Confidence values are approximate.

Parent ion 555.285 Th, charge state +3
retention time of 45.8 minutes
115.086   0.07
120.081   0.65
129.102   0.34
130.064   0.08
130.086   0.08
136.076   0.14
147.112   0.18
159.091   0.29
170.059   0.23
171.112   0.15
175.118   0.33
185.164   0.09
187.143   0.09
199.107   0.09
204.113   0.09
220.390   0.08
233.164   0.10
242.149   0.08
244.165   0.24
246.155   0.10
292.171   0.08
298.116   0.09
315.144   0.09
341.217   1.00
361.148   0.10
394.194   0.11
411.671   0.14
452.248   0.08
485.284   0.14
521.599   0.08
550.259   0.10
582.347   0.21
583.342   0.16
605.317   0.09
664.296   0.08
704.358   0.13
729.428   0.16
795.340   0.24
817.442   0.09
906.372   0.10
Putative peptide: TPENHENLFLQPPK
How sure: 90%
Explained intensity: 48%
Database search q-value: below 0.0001
Taxon: Homo sapiens
Observed mass: 1662.833 Da
Order taken from the database: E3-N7, F9-Q11
Matched peaks: 147.112 y1, 244.165 y2, 341.217 y3, 171.112 y3(2+), 729.428 y6, 521.599 y13(3+), 199.107 b2, 411.671 b7(2+), 129.102 y1-H2O, 130.086 y1-NH3, 452.248 y4-NH3, 242.149 internal-LQ, 120.081 Imm-F

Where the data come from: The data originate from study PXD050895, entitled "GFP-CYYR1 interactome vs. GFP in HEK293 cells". Sampled organism(s): Homo sapiens. Protease used: trypsin. Instrument: Q Exactive HF-X; fragmentation: HCD.